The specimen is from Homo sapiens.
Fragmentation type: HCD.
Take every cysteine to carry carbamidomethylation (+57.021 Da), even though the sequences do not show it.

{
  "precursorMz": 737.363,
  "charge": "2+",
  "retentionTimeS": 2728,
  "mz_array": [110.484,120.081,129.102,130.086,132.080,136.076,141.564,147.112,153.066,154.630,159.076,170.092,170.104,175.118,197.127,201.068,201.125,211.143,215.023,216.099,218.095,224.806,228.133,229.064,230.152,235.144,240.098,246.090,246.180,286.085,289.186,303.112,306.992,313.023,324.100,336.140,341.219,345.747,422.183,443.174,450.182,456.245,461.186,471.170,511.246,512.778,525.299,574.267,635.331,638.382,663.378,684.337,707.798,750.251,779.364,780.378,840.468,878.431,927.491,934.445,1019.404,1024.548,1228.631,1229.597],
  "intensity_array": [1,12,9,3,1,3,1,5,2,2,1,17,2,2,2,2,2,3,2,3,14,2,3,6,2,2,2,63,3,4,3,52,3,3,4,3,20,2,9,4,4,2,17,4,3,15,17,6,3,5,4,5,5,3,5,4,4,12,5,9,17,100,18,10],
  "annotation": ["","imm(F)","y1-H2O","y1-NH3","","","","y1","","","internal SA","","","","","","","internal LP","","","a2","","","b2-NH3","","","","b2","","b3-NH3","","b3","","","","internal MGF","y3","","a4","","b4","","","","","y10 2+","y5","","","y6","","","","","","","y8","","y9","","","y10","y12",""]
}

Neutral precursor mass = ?
Mass (neutral) 1472.711 Da, computed as (m/z − 1.00728) × 2.

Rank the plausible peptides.
- NMGFPSAMLPSPPK, high, 99%

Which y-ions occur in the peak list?
y1, y3, y5, y6, y8, y9, y10 and y12.

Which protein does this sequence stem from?
Centrosomal protein of 170 kDa (CEP170, Q5SW79), residues 1505 to 1518; it is shared, with other genes numbering 1.

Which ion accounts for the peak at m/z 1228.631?
The ion y12 gives the peak at m/z 1228.631; it corresponds to the last 12 residues (GFPSAMLPSPPK), charge 1+.